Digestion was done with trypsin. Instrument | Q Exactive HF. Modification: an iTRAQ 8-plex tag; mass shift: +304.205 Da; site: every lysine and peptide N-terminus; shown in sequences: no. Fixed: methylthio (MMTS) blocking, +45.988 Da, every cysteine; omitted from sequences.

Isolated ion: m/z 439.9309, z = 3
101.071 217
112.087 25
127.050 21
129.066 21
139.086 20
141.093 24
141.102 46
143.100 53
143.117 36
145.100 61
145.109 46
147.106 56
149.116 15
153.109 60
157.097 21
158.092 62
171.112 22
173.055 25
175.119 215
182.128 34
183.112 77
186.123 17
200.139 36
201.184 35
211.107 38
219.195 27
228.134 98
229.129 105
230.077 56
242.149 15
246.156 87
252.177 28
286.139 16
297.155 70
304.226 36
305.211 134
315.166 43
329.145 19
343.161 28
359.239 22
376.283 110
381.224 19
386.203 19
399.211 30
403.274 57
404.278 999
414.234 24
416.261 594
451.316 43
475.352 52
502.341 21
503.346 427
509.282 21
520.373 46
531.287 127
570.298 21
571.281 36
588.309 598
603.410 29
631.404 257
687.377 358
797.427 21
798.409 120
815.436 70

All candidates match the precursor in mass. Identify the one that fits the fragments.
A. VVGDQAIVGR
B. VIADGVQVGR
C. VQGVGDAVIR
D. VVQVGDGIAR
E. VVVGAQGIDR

Answer: D
Matched b and y ions: 4 for A, 2 for B, 2 for C, 11 for D and 5 for E.

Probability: 99%
Peaks accounted for:
101.07 Imm-Q
112.09 Imm-R-NH3
143.12 internal GI-CO
157.10 internal VG
158.09 y1-NH3
171.11 internal GI
173.06 internal GD
175.12 y1
200.14 internal VQ-CO
228.13 internal VQ
229.13 y2-NH3
230.08 internal GDG
242.15 internal GIA
246.16 y2
286.14 internal DGI
305.21 whole tag
329.15 internal VGDG
343.16 internal GDGI
359.24 y3
376.28 a1
404.28 b1
416.26 y4
475.35 a2
503.35 b2
531.29 y5
570.30 y6-H2O
571.28 y6-NH3
588.31 y6
603.41 a3
631.40 b3
687.38 y7
797.43 y8-H2O
798.41 y8-NH3
815.44 y8